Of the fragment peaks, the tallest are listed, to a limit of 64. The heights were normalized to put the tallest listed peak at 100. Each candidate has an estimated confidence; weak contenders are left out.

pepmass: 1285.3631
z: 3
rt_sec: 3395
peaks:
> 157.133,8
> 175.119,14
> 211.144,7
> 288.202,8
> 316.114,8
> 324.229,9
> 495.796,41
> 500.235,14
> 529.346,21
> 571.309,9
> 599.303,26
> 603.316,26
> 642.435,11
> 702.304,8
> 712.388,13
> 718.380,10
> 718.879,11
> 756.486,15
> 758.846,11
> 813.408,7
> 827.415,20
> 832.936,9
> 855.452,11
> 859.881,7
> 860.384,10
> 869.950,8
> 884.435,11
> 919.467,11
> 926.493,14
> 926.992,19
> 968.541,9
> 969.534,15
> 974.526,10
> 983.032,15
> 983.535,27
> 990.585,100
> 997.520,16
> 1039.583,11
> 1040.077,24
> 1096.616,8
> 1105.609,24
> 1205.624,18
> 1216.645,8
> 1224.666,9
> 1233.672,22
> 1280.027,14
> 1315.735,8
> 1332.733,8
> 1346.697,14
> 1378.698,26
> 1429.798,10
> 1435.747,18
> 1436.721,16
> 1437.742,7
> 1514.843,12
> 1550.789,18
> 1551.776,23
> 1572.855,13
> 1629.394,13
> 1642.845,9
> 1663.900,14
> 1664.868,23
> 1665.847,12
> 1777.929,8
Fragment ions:
* 157.133 = a2
* 175.119 = y1
* 211.144 = internal PL
* 288.202 = y2
* 316.114 = internal GEE
* 324.229 = internal PLL
* 495.796 = y9++
* 500.235 = b5
* 529.346 = y5
* 571.309 = a6
* 599.303 = b6
* 642.435 = y6
* 712.388 = b7
* 718.380 = y13++
* 718.879 = y13++ isotope
* 827.415 = b8
* 869.950 = b17++
* 884.435 = b9
* 926.493 = b18++
* 926.992 = b18++ isotope
* 974.526 = b19-NH3++
* 983.032 = b19++
* 983.535 = b19++ isotope
* 990.585 = y9
* 997.520 = b10
* 1039.583 = b20++
* 1040.077 = b20++ isotope
* 1105.609 = y10
* 1216.645 = y11-NH3
* 1233.672 = y11
* 1332.733 = y12
* 1435.747 = y13
* 1550.789 = y14
Call: ALGEEVLDGILDKSSNPLLLILDCVQDPHNLGAILR
Confidence in the match: secure, 99%
Modifications: none | Calculated monoisotopic mass: 3853.0659 Da | Backbone bonds with an ion: 20 of 35 | Source protein: RNA methyltransferase, TrmH family, group 3 (Amuc_1080, B2UR21) | Location: 29-64 | Organism: Akkermansia muciniphila | Measured neutral mass: 3853.067 Da

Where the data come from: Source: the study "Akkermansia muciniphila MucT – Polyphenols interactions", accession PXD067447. The sample is from Akkermansia muciniphila ATCC BAA-835. Sample conditions: strain: MucT (ATCC BAA-835); material: cells; medium: basal medium; treatment: vehicle control; time: 12 h. Cleavage enzyme: trypsin. Instrument and fragmentation method: Orbitrap Exploris 480, HCD.